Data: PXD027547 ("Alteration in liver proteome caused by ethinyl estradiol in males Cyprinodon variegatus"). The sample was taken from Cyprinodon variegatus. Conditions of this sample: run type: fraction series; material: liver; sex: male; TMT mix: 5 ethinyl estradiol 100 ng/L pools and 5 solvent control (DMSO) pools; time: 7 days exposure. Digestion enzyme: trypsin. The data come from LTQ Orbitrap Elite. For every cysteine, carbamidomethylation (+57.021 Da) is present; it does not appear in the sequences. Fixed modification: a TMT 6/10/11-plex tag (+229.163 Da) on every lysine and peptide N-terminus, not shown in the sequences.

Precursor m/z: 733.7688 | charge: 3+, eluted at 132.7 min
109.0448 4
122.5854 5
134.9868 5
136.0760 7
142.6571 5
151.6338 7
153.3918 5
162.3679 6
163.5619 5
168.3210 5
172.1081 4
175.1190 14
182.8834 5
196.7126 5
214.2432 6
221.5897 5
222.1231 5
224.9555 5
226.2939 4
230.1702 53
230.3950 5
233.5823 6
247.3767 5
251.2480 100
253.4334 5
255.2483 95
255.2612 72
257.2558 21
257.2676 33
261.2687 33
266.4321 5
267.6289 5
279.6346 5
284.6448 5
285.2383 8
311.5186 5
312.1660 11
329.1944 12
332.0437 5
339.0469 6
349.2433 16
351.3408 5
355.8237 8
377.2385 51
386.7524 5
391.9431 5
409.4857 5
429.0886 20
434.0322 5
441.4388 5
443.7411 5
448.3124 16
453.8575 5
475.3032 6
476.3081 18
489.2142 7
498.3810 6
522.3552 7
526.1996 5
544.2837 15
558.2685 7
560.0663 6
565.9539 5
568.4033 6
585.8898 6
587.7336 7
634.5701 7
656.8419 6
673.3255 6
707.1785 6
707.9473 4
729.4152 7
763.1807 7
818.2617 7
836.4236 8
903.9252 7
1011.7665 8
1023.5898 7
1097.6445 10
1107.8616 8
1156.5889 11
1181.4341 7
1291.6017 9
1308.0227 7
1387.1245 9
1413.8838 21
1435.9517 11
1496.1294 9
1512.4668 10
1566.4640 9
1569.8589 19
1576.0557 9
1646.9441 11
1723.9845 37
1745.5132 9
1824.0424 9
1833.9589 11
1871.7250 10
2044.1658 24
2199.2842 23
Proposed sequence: FVPIKIEQLEAGSPGR [secure]
Modifications: only the fixed ones
Calculated mass: 2198.2829 Da
Error: +0.8 ppm
Share of listed intensity explained: 26%
Bonds covered: 8 of 15
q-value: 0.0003
Observed mass: 2198.285 Da
Fragment matches:
- 175.1190: y_1
- 230.1702: tag ion
- 312.1660: y_3-NH3
- 329.1944: y_3
- 349.2433: a_1
- 377.2385: b_1
- 448.3124: a_2
- 476.3081: b_2
- 522.3552: b_5++
- 544.2837: y_6
- 673.3255: y_7
- 1156.5889: y_11
- 1413.8838: b_8
- 1723.9845: y_14
- 2199.2842: precursor